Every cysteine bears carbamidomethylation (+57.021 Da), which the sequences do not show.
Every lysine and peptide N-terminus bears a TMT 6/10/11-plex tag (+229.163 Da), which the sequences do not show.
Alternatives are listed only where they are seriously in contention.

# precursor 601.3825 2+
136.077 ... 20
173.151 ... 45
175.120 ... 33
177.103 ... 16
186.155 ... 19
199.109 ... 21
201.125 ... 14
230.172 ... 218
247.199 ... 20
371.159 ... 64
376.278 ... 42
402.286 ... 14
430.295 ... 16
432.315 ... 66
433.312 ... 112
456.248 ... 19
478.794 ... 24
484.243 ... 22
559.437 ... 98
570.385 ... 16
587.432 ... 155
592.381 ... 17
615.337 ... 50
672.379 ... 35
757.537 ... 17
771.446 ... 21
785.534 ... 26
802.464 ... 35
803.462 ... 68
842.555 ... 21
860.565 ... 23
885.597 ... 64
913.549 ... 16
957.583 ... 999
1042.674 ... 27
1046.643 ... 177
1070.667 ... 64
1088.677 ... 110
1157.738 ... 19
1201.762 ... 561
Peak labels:
| m/z | ion |
|---|---|
| 615.337 | y6 |
| 587.432 | b1 |
| 785.534 | b3 |
| 842.555 | b4 |
| 957.583 | b5 |
| 1070.667 | b6 |
| 559.437 | a1 |
| 757.537 | a3 |
| 1042.674 | a6 |
| 592.381 | parent-18^2 |
| 1201.762 | parent |
| 199.109 | int. PT |
| 371.159 | int. PTGD |
| 484.243 | int. PTGDI |
| 230.172 | tag ion |
First choice: KPTGDIL
Chance of being right: 95%
Mods: only the fixed ones | Chemical formula: C49[13C]8H98N10[15N]2O15 | Bonds covered: 5 of 6 | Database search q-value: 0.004 | Order taken from the database: P2-T3

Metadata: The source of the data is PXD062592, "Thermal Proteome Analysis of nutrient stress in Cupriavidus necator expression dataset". Species sampled: Cupriavidus necator H16. Experimental condition: strain: H16; material: cells. Protease: trypsin. Acquisition instrument: Q Exactive. Peaks come from MaxQuant's processed lists, in which most multiply charged fragments are given as 1+.